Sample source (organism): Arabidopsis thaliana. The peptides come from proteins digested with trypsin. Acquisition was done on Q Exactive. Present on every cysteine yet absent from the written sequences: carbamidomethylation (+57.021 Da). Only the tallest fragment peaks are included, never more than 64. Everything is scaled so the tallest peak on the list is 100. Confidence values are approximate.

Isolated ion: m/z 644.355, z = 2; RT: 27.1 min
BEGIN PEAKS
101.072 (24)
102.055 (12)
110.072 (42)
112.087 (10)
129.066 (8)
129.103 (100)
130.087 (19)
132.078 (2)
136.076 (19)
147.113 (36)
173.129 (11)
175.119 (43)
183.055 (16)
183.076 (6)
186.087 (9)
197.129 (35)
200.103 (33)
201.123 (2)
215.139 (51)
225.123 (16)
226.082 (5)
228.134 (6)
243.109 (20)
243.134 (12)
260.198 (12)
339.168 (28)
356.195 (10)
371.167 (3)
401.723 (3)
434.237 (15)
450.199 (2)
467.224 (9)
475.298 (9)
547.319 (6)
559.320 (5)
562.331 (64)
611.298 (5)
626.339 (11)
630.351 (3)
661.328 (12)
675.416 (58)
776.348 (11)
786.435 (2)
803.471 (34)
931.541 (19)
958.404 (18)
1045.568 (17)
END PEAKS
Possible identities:
1. ELNQQISATRK, probability 99%
Modifications: none
Elemental formula: C53H94N18O19
Share of listed intensity explained: 64%
Bond coverage: 7 of 10
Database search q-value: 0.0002
Precursor neutral mass: 1286.695 Da
Residues whose order the peaks leave open: E1-L2, A8-R10
Annotated peaks: 101.072 is Imm-Q | 102.055 is a1 | 112.087 is Imm-R-NH3 | 129.103 is y1-H2O | 130.087 is y1-NH3 | 147.113 is y1 | 173.129 is int. IS-CO | 201.123 is int. IS | 215.139 is a2 | 225.123 is b2-H2O | 228.134 is int. LN | 243.109 is int. NQ | 243.134 is b2 | 339.168 is b3-H2O | 356.195 is int. LNQ | 371.167 is int. NQQ | 467.224 is b4-H2O | 475.298 is y4 | 562.331 is y5 | 675.416 is y6 | 803.471 is y7 | 931.541 is y8 | 1045.568 is y9